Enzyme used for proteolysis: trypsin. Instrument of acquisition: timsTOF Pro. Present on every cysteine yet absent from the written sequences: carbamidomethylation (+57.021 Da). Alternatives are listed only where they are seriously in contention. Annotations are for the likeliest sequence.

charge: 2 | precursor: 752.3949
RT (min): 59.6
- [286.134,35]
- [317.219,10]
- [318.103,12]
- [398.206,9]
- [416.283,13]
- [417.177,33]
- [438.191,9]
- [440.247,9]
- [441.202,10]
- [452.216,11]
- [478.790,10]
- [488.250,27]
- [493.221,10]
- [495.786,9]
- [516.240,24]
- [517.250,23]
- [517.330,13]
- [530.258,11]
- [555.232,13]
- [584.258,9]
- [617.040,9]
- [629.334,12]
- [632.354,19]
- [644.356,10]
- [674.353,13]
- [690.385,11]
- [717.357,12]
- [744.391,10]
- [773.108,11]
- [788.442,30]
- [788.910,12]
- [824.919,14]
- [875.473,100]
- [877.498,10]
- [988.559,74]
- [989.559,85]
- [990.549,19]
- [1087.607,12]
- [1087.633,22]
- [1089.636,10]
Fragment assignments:
y_3: 317.219
y_4: 416.283
y_5: 517.330
y_6: 632.354
y_8: 788.442
y_9: 875.473
y_10: 988.559
y_11: 1087.633
y_13(2+): 674.353
b_3: 286.134
b_4: 417.177
b_5: 516.240
b_6: 629.334
a_5: 488.250
y_10 13C: 989.559
Sequence: VGQ[Deamidated]MVLSGVDTVLGK
Confidence: 0.95
Next best: n/a
Modified residues: deamidation on Q3
Mass error: -17.4 ppm
Explained intensity: 64%
Bonds covered: 10 of 14
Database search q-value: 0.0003
Precursor neutral mass: 1502.775 Da